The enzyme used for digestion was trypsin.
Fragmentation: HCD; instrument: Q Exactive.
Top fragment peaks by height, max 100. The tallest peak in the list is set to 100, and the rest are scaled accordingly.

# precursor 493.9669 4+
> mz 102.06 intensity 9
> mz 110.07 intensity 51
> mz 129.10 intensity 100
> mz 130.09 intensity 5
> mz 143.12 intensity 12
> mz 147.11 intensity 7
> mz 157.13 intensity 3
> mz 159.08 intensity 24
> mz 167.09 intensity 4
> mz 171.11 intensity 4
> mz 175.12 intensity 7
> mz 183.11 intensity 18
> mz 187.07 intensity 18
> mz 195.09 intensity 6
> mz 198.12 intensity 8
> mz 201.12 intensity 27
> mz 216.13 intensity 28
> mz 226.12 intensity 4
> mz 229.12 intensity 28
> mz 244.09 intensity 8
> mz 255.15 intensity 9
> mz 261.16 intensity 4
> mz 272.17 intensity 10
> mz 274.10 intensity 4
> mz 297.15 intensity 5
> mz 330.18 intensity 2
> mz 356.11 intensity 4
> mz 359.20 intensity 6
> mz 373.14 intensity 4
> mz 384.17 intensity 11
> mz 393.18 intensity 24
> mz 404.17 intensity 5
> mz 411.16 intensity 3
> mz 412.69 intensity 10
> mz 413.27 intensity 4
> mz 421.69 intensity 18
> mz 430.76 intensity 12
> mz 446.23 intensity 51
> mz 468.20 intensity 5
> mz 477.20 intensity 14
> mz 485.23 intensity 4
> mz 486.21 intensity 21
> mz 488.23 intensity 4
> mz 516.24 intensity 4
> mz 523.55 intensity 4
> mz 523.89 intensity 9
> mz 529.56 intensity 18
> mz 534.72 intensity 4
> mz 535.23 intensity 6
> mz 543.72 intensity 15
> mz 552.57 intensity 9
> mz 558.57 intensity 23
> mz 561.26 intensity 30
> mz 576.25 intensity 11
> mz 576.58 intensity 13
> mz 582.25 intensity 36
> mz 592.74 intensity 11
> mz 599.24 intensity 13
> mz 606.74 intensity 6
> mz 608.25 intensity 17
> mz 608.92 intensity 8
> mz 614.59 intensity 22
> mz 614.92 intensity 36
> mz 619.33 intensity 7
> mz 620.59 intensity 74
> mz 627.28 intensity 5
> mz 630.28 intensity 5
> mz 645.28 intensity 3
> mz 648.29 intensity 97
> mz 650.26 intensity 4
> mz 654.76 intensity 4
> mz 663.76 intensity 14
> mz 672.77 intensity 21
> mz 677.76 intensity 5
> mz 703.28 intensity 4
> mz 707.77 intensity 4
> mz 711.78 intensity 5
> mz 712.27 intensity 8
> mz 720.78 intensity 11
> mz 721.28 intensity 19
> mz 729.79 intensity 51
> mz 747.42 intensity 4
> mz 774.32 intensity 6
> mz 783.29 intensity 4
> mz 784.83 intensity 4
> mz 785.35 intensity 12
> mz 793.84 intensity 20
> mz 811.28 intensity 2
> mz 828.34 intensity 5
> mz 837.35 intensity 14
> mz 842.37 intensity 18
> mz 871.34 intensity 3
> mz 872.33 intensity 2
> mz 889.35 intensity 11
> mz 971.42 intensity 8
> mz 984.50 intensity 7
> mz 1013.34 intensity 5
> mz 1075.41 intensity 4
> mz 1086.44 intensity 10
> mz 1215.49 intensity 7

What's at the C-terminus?
It is arginine (R).

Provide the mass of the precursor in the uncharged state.
First m/z − 1.00728, then × 4: 1971.838 Da.

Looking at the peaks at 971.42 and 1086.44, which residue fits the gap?
Taking the difference yields 115.02, in agreement with aspartate (D), residue mass 115.03.

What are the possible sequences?
IDASKNEEDEGHSN[Deamidated]SSPR, probability 0.99

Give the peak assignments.
mz,ion
102.06,Imm-E
110.07,Imm-H
159.08,internal AS
167.09,internal GH-CO
175.12,y1
187.07,internal DA
195.09,internal GH
198.12,internal SK-H2O
201.12,a2
216.13,internal SK
229.12,b2
244.09,internal NE
255.15,y2-NH3
272.17,y2
274.10,internal DAS
330.18,internal SKN
359.20,y3
373.14,internal NEE
384.17,y7-H2O^2+
393.18,y7^2+
411.16,internal EGHS
412.69,y8-H2O^2+
421.69,y8^2+
446.23,y4
477.20,y9-H2O^2+
486.21,y9^2+
529.56,y14^3+
534.72,y10-H2O^2+
543.72,y10^2+
558.57,y15^3+
561.26,y5
582.25,y16^3+
599.24,y11-H2O^2+
608.25,y11^2+
620.59,y17^3+
630.28,y6-H2O
648.29,y6
663.76,y12-H2O^2+
672.77,y12^2+
720.78,y13-H2O^2+
721.28,y13-NH3^2+
729.79,y13^2+
784.83,y14-H2O^2+
785.35,y7
793.84,y14^2+
828.34,y15-H2O^2+
837.35,y15^2+
842.37,y8
971.42,y9
1086.44,y10
1215.49,y11

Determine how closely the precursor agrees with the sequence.
The mass error is -1.1 ppm, as the calculated m/z is 493.9674.

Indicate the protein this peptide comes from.
Heterogeneous nuclear ribonucleoprotein D0 (HNRNPD, Q14103), residues 68 to 85.

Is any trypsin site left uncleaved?
1 missed, following K5.

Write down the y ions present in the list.
y1, y2, y3, y4, y5, y6, y7, y8, y9, y10, y11, y12, y13, y14, y15, y16 and y17.